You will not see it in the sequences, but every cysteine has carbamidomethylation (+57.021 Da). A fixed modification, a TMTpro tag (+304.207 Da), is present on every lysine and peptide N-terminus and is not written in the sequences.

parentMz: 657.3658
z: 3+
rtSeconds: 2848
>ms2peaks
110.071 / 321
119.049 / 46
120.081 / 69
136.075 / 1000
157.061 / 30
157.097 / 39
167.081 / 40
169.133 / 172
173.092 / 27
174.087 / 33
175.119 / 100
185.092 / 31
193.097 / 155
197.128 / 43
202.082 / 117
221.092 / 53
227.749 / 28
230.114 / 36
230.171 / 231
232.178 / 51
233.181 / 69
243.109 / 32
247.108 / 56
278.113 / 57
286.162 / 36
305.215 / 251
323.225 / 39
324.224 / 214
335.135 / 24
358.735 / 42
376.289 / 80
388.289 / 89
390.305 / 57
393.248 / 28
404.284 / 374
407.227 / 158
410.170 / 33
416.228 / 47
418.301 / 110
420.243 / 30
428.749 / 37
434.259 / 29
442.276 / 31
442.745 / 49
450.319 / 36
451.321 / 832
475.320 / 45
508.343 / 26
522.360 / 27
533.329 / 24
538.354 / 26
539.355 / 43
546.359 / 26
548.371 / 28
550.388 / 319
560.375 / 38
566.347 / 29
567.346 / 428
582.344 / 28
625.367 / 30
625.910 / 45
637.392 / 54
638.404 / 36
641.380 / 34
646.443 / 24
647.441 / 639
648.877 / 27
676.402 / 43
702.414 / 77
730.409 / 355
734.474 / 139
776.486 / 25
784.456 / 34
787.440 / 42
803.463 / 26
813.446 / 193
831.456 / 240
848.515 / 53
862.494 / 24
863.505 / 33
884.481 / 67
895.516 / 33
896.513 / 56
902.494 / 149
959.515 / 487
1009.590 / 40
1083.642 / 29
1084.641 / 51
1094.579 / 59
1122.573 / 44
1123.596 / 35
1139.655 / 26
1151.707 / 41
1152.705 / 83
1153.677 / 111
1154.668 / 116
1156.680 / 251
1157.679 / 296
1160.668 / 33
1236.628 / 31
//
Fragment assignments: y1 (451.321) | y2 (550.388) | y3 (647.441) | y3^2 (324.224) | y4 (734.474) | y5 (848.515) | b1 (404.284) | b2 (567.346) | b3 (730.409) | b4 (831.456) | b5 (902.494) | b6 (959.515) | b7 (1122.573) | b8 (1236.628) | y4-H2O^2 (358.735) | b4-H2O (813.446) | b5-H2O (884.481) | a1 (376.289) | a2 (539.355) | a3 (702.414) | a4 (803.463) | a7 (1094.579) | SP-CO internal (157.097) | SP-H2O internal (167.081) | PV-CO internal (169.133) | TA internal (173.092) | NS-CO internal (174.087) | SP internal (185.092) | GY-CO internal (193.097) | PV internal (197.128) | NS internal (202.082) | GY internal (221.092) | TAG internal (230.114) | YN internal (278.113) | GYN internal (335.135) | imm. Y (136.075) | tag ion (305.215)
Plausible peptides: {"VYYTAGYNSPVK": "very strong"}
Formula: C80[13C]14H142N16[15N]4O25 | Calculated mass: 1969.0806 Da | Mass error: -2.6 ppm | Intensity explained: 65% | Protein match: Heme-binding protein 2 (HEBP2, Q9Y5Z4) | Residues: 173-184 | Observed mass: 1969.076 Da | Order taken from the database: none

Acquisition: Derived from Homo sapiens. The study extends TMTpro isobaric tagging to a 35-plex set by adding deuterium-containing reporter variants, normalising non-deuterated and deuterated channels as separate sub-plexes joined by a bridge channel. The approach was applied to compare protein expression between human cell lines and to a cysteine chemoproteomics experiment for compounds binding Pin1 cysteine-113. Sample conditions: material: cells. Proteolysis: trypsin. Spectra were acquired by HCD fragmentation.